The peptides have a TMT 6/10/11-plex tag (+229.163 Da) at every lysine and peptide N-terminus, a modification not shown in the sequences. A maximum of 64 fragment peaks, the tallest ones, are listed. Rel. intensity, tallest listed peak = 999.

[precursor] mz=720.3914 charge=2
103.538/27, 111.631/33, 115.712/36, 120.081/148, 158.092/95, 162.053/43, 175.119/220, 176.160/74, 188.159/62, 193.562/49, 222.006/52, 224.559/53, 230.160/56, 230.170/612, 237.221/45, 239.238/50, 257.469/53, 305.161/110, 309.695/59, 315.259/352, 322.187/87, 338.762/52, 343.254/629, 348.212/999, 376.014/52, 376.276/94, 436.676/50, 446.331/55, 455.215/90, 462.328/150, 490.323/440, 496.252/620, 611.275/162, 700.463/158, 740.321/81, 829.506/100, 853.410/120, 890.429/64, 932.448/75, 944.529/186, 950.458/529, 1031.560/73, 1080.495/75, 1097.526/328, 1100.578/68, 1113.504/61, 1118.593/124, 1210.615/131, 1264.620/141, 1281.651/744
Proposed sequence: LFPLEDSSFR - very strong, 99%
PTMs: only the fixed ones
Elemental formula: C64[13C]4H103N14[15N]O19
Calculated monoisotopic mass: 1438.7659 Da
Matched intensity: 64%
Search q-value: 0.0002
Annotated peaks: 120.081 is immonium F | 158.092 is y1-17 | 175.119 is y1 | 230.170 is cleaved tag | 305.161 is y2-17 | 315.259 is a1 | 322.187 is y2 | 343.254 is b1 | 455.215 is int. PLED | 462.328 is a2 | 490.323 is b2 | 496.252 is y4 | 611.275 is y5 | 700.463 is b4 | 740.321 is y6 | 829.506 is b5 | 853.410 is y7 | 932.448 is y8-18 | 944.529 is b6 | 950.458 is y8 | 1031.560 is b7 | 1080.495 is y9-17 | 1097.526 is y9 | 1100.578 is b8-18 | 1118.593 is b8

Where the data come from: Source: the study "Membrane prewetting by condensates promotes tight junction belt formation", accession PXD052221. The sample material stems from Canis lupus familiaris. Experimental condition: strain: MDCK-II. Digestion of the proteins employed trypsin. Source instrument: Orbitrap Fusion Lumos.